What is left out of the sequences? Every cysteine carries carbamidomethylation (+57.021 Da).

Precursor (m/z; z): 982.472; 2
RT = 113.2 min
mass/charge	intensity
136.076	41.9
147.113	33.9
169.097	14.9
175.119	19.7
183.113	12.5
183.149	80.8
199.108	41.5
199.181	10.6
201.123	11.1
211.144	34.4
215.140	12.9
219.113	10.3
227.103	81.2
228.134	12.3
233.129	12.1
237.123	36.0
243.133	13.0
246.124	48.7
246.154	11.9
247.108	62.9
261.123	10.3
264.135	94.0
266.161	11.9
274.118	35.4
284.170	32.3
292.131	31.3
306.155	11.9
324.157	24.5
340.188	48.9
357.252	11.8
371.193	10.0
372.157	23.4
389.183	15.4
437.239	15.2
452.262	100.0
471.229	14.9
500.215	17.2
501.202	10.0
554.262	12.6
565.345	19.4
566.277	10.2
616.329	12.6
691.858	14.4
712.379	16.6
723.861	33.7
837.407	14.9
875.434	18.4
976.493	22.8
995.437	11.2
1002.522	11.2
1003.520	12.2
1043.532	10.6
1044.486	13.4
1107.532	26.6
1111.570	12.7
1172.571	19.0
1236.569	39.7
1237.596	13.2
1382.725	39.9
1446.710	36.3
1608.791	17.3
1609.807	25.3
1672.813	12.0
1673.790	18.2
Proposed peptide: QYPEPIEMTYM(+15.99)LPAHK [near certain, 99%]
Calculated monoisotopic mass: 1962.9220 Da; Intensity explained: 72%; Bonds covered: 12 of 15; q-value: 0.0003; Observed mass: 1962.929 Da; Residues whose order the peaks leave open: Q1-Y2, P5-I6, P13-A14
Marked peaks: 136.076 immonium Y, 147.113 y1, 169.097 int PA, 183.149 int PI-CO, 199.108 int PE-CO, 211.144 int PI, 215.140 int IE-CO, 227.103 int PE, 233.129 int YP-CO, 243.133 int IE, 261.123 int YP, 264.135 a2, 266.161 y2-H2O, 274.118 b2-H2O, 284.170 y2, 292.131 b2, 306.155 int PAH, 324.157 int PEP, 340.188 int EPI, 372.157 b3-NH3, 389.183 b3, 437.239 int PEPI, 452.262 y4, 471.229 int PIEM, 500.215 b4-H2O, 501.202 b4-NH3, 554.262 y9++, 565.345 y5, 566.277 int PEPIE, 691.858 y12-CH4SO++, 712.379 y6, 723.861 y12++, 875.434 y7, 976.493 y8, 1043.532 y9-CH4SO, 1107.532 y9, 1172.571 y10-CH4SO, 1236.569 y10, 1446.710 y12, 1672.813 y14

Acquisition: The study's record names Caenorhabditis elegans and Homo sapiens. Digest: trypsin. MS2 spectra: HCD, acquired on Q Exactive HF.